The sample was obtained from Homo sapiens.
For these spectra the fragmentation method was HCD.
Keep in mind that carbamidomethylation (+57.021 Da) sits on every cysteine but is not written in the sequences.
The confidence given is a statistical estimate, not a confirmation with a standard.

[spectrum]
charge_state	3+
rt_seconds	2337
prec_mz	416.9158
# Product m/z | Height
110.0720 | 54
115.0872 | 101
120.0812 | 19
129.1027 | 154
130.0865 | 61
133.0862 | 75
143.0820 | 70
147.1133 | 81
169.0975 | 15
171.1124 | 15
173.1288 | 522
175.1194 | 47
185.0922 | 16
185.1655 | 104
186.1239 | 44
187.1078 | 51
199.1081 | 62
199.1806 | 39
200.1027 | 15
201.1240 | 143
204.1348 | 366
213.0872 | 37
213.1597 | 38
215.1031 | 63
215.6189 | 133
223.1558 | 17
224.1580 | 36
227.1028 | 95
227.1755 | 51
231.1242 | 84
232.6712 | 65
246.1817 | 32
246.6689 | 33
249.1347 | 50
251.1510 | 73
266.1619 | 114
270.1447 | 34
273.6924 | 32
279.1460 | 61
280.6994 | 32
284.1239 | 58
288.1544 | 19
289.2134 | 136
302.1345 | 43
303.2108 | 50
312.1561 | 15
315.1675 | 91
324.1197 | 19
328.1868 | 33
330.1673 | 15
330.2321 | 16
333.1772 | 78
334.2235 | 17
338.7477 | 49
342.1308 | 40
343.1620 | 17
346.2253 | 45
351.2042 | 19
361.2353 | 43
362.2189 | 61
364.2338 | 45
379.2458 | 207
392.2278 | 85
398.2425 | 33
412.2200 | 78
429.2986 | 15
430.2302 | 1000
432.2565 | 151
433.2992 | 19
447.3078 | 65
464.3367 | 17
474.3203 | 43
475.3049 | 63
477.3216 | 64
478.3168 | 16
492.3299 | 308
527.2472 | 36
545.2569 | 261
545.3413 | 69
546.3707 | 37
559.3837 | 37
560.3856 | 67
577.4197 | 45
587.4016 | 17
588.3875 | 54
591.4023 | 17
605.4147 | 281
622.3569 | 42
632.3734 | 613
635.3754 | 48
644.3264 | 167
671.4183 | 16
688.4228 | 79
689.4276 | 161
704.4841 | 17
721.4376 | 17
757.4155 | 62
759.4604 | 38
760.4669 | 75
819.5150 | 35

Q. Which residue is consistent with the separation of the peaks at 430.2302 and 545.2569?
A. The distance between the peaks is 115.0267, which fits the residue mass of aspartate (D), 115.0269.

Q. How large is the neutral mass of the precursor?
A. M = (m/z − 1.00728) × 3 = 1247.726 Da.

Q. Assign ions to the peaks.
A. 147.1133 = y1 | 204.1348 = y2 | 333.1772 = y3 | 430.2302 = y4 | 215.6189 = y4(2+) | 545.2569 = y5 | 644.3264 = y6 | 757.4155 = y7 | 266.1619 = b2 | 379.2458 = b3 | 492.3299 = b4 | 246.6689 = b4(2+) | 605.4147 = b5 | 303.2108 = b5(2+) | 704.4841 = b6 | 819.5150 = b7 | 129.1027 = y1-H2O | 130.0865 = y1-NH3 | 186.1239 = y2-H2O | 187.1078 = y2-NH3 | 315.1675 = y3-H2O | 412.2200 = y4-H2O | 527.2472 = y5-H2O | 249.1347 = b2-NH3 | 361.2353 = b3-H2O | 362.2189 = b3-NH3 | 474.3203 = b4-H2O | 475.3049 = b4-NH3 | 587.4016 = b5-H2O | 588.3875 = b5-NH3 | 464.3367 = a4 | 577.4197 = a5 | 185.0922 = internal DP-CO | 185.1655 = internal LV-CO | 199.1081 = internal PE-CO | 199.1806 = internal LL-CO | 213.0872 = internal DP | 213.1597 = internal LV | 215.1031 = internal VD | 223.1558 = internal HL-CO | 227.1028 = internal PE | 227.1755 = internal LL | 251.1510 = internal HL | 284.1239 = internal PEG | 312.1561 = internal VDP | 324.1197 = internal DPE-H2O | 328.1868 = internal LVD | 342.1308 = internal DPE | 364.2338 = internal HLL | 477.3216 = internal HLLL | 110.0720 = H immonium

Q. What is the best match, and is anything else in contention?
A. KHLLLVDPEGK
Chance of being right: 99%
Also possible: n/a